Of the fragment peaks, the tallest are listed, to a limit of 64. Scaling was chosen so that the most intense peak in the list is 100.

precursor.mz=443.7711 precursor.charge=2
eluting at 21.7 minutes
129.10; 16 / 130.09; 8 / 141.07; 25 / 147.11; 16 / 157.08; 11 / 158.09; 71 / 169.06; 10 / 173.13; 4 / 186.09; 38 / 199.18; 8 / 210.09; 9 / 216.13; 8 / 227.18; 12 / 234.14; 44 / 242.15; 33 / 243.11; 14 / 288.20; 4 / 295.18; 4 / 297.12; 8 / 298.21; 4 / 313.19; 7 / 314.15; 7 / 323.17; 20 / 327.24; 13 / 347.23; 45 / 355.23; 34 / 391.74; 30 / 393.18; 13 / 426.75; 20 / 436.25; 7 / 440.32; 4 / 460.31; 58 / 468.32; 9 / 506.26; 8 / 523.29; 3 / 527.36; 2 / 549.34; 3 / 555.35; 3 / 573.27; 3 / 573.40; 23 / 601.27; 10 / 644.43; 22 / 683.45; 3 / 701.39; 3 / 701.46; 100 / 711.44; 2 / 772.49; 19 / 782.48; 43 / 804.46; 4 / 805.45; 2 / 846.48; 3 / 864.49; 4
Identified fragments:
129.10,y1-18
130.09,y1-17
147.11,y1
158.09,a2
169.06,b2-17
186.09,b2
199.18,int(II-28)
216.13,y2-18
227.18,int(II)
234.14,y2
242.15,int(GAI)
243.11,b3
297.12,b4-17
298.21,int(AII)
313.19,int(AGAI)
314.15,b4
347.23,y3
355.23,int(GAII)
460.31,y4
523.29,b6-17
573.40,y5
644.43,y6
683.45,y7-18
701.46,y7
772.49,y8
Peptide candidates: {"NAGAIILSK": "99%"}
Elemental formula: C39H71N11O12 | Explained intensity: 70% | Cleavages seen: 8 of 8 | Source protein: inorganic diphosphatase (SS50377_11751, V6LU25) | Species: Spironucleus salmonicida | Residues whose order the peaks leave open: none

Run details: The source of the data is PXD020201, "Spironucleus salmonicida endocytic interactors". Taxon: Spironucleus salmonicida. Experimental condition: extract: native anti-HA co-immunoprecipitation eluate. Proteins were cut into peptides with trypsin. Spectrometer: Orbitrap Fusion Lumos.